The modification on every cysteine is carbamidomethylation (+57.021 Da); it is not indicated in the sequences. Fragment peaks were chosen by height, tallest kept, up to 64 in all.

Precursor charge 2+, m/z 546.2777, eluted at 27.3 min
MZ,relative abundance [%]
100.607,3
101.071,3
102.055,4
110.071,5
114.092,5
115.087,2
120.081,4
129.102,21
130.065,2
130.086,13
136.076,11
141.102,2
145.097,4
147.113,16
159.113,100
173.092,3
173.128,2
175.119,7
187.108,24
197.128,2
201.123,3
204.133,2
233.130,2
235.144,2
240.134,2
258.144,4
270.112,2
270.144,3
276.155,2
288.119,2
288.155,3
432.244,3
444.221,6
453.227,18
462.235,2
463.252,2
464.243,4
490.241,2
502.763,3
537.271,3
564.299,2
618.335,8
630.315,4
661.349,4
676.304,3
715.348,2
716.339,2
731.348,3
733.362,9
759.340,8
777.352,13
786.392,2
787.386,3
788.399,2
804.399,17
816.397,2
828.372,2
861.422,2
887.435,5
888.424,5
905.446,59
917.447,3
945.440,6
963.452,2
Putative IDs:
* SVTADRWEK - very high
Modifications: none | Precursor mass error: +0.1 ppm | Bonds covered: 8 of 8 | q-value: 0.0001 | Protein: Remodeling and spacing factor 1 (RSF1, Q96T23) | Location: 81-89 | Neutral mass: 1090.541 Da
Ion assignments:
- imm. E, 102.055
- y1-H2O, 129.102
- y1-NH3, 130.086
- internal-TA-CO, 145.097
- y1, 147.113
- a2, 159.113
- internal-TA, 173.092
- internal-VT-CO, 173.128
- b2, 187.108
- internal-VT, 201.123
- y2-H2O, 258.144
- b3-H2O, 270.144
- y2, 276.155
- internal-TAD, 288.119
- b3, 288.155
- y3-H2O, 444.221
- y7 2+, 453.227
- y3, 462.235
- y8 2+, 502.763
- parent-H2O 2+, 537.271
- y4, 618.335
- b6, 630.315
- y5-H2O, 715.348
- y5-NH3, 716.339
- y5, 733.362
- y6-H2O, 786.392
- a7, 788.399
- y6, 804.399
- b7, 816.397
- y7-H2O, 887.435
- y7-NH3, 888.424
- y7, 905.446
- a8, 917.447
- b8, 945.440

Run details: The sample is from Homo sapiens. Conditions of this sample: strain: VCaP; material: prostate cancer cell line. Digest: trypsin. How were the spectra acquired? On Q Exactive Plus, using HCD.